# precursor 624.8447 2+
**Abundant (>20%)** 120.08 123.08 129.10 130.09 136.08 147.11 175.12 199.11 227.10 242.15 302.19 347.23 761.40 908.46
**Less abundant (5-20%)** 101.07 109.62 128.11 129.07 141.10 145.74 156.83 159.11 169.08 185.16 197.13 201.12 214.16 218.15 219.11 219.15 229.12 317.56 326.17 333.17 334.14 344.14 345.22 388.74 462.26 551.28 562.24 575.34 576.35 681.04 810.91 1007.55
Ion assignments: 101.07 -> a2, 120.08 -> Imm-F, 129.07 -> b2, 129.10 -> y1-H2O, 130.09 -> y1-NH3, 147.11 -> y1, 201.12 -> int. LS, 214.16 -> a3, 219.11 -> int. FA, 229.12 -> int. DL, 242.15 -> b3, 334.14 -> int. FAD, 344.14 -> int. DLD, 347.23 -> y3, 462.26 -> y4, 575.34 -> y5, 761.40 -> y7, 908.46 -> y8, 1007.55 -> y9
Top hit: AGIVFADLDLSK (confidence 0.99)
Elemental formula: C57H93N13O18
Calculated mass: 1247.6762 Da
Explained intensity: 53%
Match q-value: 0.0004
Neutral mass: 1247.675 Da

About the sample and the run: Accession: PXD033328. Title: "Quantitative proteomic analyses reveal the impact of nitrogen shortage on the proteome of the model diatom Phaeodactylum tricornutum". The material is from Phaeodactylum tricornutum. Experimental condition: strain: Pt1 CCMP2561; material: cells; time: 7 days. Proteins were cut into peptides with trypsin. Instrument: Q Exactive HF; fragmentation: HCD.